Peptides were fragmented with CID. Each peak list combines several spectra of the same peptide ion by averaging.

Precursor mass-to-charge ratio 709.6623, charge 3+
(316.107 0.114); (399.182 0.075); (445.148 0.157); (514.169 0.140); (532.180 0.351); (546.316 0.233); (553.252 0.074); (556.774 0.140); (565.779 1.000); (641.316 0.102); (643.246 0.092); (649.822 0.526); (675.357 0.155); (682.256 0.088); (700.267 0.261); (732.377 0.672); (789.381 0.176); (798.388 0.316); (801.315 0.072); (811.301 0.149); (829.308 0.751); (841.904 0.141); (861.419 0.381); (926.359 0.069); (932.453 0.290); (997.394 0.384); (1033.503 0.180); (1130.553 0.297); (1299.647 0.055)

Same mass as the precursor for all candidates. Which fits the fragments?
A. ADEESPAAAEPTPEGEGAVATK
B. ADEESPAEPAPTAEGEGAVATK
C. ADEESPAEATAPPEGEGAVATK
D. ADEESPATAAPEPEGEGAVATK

Option B.

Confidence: secure
Explained peaks: 316.107 is b3; 399.182 is int PTAE; 445.148 is b4; 514.169 is b5-H2O; 532.180 is b5; 546.316 is y6; 556.774 is y12-H2O++; 565.779 is y12++; 641.316 is y14-NH3++; 649.822 is y14++; 675.357 is y7; 682.256 is b7-H2O; 700.267 is b7; 732.377 is y8; 789.381 is y17-H2O++; 798.388 is y17++; 801.315 is a8; 811.301 is b8-H2O; 829.308 is b8; 841.904 is y18++; 861.419 is y9; 926.359 is b9; 932.453 is y10; 997.394 is b10; 1033.503 is y11; 1130.553 is y12